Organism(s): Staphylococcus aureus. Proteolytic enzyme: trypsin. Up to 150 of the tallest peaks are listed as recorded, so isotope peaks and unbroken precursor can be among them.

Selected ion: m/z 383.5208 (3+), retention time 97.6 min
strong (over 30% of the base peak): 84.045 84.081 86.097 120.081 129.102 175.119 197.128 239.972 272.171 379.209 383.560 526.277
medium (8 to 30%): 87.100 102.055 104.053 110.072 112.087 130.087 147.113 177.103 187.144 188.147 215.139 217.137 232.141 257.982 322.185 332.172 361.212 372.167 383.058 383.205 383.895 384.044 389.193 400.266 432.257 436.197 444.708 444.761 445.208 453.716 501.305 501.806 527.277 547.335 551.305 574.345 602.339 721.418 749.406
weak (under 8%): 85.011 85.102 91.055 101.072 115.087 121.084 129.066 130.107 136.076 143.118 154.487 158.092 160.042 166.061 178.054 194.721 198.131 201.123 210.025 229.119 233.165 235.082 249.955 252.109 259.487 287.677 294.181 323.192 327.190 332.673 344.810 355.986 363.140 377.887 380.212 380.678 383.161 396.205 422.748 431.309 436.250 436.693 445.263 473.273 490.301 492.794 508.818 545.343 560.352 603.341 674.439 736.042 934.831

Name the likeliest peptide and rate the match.
ELENHFFGR [almost certain, 99%]

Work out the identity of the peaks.
86.097 imm. L/I, 120.081 imm. F, 526.277 y_4, 379.209 y_3, 175.119 y_1, 84.045 imm. E-H2O, 110.072 imm. H, 444.708 y_7-H2O++, 102.055 a_1, 445.208 y_7-H2O++ iso1, 332.172 y_5++, 232.141 y_2, 389.193 y_6++, 215.139 a_2, 453.716 y_7++, 112.087 imm. R-NH3, 87.100 imm. L/I iso1, 527.277 y_4 iso1, 380.678 y_6-NH3++, 121.084 imm. F iso1, 158.092 y_1-NH3, 380.212 y_3 iso1, 332.673 y_5++ iso1
Looks chimeric with: FIRGGAFKPR (3+, m/z 383.56): 272.171 y_2, 400.266 y_3, 547.335 y_4, 602.339 b_6, 749.406 b_7